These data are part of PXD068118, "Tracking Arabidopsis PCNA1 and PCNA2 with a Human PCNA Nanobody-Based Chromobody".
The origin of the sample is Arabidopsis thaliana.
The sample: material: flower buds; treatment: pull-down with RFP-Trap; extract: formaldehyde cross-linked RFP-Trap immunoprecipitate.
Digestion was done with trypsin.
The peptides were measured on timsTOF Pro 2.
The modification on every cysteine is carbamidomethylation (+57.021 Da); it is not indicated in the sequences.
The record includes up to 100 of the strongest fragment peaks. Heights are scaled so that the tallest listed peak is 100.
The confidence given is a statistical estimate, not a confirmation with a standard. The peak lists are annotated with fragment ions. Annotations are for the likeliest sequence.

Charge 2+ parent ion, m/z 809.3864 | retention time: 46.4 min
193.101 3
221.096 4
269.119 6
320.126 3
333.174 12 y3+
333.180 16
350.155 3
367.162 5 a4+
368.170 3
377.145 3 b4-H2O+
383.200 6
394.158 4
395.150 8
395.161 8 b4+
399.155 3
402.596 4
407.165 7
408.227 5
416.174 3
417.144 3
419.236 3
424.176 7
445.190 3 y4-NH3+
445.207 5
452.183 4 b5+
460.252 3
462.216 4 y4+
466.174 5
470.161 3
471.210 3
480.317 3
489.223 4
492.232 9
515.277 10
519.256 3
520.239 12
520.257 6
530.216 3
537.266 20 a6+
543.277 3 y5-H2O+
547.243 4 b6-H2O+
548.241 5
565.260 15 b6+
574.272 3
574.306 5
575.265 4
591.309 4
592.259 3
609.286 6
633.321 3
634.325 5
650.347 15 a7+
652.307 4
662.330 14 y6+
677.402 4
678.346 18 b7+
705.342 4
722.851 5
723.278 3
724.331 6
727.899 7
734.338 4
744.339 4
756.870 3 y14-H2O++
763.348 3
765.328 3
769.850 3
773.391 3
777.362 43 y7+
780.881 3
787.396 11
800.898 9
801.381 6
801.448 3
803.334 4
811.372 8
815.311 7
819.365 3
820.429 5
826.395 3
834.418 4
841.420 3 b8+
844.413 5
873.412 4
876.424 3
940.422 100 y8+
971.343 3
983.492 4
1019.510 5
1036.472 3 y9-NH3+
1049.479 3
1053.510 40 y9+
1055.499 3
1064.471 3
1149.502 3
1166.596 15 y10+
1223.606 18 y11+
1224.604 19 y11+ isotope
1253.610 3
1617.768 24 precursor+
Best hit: SSGYGLIYDTVEN[+0.9840]AK
Reliability: 85%
PTMs: deamidation on N13
Theoretical neutral mass: 1616.7570 Da
Neutral mass: 1616.758 Da
Residues the ladder does not order: S1-Y4, T10-V11, N13-K15